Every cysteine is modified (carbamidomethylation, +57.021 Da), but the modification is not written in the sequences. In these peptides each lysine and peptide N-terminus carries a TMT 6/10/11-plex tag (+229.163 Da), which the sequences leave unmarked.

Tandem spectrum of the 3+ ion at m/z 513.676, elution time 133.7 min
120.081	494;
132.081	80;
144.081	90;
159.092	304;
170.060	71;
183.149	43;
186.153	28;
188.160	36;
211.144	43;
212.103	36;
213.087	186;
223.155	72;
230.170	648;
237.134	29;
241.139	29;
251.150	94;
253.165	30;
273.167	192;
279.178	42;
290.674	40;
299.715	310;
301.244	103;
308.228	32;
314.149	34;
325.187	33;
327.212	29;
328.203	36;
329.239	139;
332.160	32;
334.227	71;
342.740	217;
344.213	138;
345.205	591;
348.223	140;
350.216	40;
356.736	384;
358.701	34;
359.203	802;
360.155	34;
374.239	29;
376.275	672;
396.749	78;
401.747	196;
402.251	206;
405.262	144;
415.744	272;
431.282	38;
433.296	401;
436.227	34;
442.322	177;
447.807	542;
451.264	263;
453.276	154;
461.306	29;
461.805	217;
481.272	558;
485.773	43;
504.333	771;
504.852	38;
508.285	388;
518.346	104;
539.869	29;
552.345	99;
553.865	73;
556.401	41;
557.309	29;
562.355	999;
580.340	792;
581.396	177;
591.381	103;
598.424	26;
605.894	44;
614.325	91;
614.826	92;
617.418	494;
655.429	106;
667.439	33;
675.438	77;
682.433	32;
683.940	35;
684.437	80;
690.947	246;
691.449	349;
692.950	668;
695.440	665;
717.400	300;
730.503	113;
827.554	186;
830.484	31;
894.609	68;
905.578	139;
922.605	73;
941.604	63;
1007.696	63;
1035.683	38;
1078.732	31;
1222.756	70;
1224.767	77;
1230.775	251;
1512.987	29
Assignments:
230.17 → whole tag
299.72 → b3^2+
301.24 → a1
325.19 → internal-NPL
329.24 → b1
348.22 → b4-NH3^2+
356.74 → b4^2+
376.28 → y1
396.75 → b5-NH3^2+
405.26 → b5^2+
433.30 → y2
442.32 → b2
461.81 → b6^2+
504.33 → y3
518.35 → b7^2+
553.87 → b8^2+
581.40 → b3-NH3
598.42 → b3
605.89 → y9^2+
617.42 → y4
695.44 → b4-NH3
730.50 → y5
827.55 → y6
894.61 → a6
905.58 → b6-NH3
922.61 → b6
941.60 → y7
1007.70 → a7
1035.68 → b7
Peptide candidates:
1) VLRNPLIAGK: 0.99
PTMs: only the fixed ones; Monoisotopic mass: 1538.0074 Da; Explained intensity: 36%; Cleavages seen: 9 of 9; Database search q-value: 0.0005; Protein match: Small nuclear ribonucleoprotein Sm D2 (SNRPD2, P62316); Position in protein: 109-118; Organism: Homo sapiens; Precursor neutral mass: 1538.006 Da; Residues whose order the peaks leave open: none

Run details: Species: Homo sapiens. Recorded for this sample: material: lung tissue; clinical group: never-smoker lung adenocarcinoma without EGFR or ALK alteration; extract: tryptic peptides, high-pH reversed-phase fraction, global proteome; fraction: 8. The digestion used trypsin. Instrument = Q Exactive; fragmentation = HCD.